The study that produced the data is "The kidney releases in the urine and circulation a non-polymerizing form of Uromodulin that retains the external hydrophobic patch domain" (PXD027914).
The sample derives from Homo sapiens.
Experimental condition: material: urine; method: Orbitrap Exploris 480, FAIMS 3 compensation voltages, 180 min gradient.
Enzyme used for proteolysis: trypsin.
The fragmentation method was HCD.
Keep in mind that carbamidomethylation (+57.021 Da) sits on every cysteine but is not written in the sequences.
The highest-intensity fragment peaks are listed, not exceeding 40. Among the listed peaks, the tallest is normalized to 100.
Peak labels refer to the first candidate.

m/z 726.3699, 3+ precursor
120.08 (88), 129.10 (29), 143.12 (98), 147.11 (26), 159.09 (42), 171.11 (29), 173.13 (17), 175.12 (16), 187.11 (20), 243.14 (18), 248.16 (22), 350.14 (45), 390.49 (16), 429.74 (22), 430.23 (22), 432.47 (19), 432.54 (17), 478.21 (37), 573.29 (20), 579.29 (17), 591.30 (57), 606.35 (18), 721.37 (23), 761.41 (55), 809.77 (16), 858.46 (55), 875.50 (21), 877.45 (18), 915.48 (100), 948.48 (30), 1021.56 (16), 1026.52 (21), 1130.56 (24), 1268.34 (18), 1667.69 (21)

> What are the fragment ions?
147.11 = y1 +K, 248.16 = y2 +T, 478.21 = y4 +N(deam)D, 591.30 = y5 +L, 761.41 = y7 +GL, 858.46 = y8 +P, 429.74 = y8++, 915.48 = y9 +G, 1130.56 = y11 +SQ, 171.11 = b2 +GL, 129.10 = y1-H2O, 573.29 = y5-H2O, 1026.52 = y10-NH3, 143.12 = a2, 187.11 = VS internal, 243.14 = LE internal, 350.14 = SFD internal, 120.08 = Imm-F

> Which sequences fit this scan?
GLSFDVSLEVSQGPGLLN(deam)DTK, probable, 95%